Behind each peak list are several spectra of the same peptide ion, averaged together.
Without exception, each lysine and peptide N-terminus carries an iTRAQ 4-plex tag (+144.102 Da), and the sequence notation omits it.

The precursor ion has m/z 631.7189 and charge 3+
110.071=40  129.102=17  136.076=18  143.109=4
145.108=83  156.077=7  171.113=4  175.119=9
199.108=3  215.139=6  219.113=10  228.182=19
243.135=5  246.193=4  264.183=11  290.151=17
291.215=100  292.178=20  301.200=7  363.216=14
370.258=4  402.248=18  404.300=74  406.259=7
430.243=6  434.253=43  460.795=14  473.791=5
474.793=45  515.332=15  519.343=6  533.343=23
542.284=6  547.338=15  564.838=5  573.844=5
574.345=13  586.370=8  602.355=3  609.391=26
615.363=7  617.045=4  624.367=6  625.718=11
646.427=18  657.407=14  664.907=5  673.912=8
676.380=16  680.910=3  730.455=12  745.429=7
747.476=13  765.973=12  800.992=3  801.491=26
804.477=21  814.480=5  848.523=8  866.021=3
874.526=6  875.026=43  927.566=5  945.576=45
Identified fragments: 291.215 is y1, 404.300 is y2, 533.343 is y3, 646.427 is y4, 747.476 is y5, 848.523 is y6, 945.576 is y7, 609.391 is y8++, 673.912 is y9++, 730.455 is y10++, 765.973 is y11++, 801.491 is y12++, 292.178 is b1, 363.216 is b2, 434.253 is b3, 547.338 is b4, 676.380 is b5, 474.793 is b6++, 573.844 is b8++, 624.367 is b9++, 680.910 is b10++, 745.429 is b11++, 515.332 is y3-H2O, 927.566 is y7-H2O, 664.907 is y9-H2O++, 564.838 is b8-H2O++, 615.363 is b9-H2O++, 264.183 is a1, 406.259 is a3, 519.343 is a4, 625.718 is precursor-H2O+++, 171.113 is PT-CO internal, 199.108 is PT internal, 215.139 is TL internal, 243.135 is LE internal, 370.258 is KP internal, 402.248 is EK internal, 542.284 is PTTLE internal, 586.370 is ALEK internal, 145.108 is cleaved tag
Matches:
#1 FAALEKPTTLELK [confident]
Calculated monoisotopic mass: 1892.1348 Da; Explained intensity: 72%; Backbone bonds with an ion: 12 of 12; Residues whose order the peaks leave open: none

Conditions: Organism: Plasmodium falciparum. Spectra were acquired by HCD fragmentation.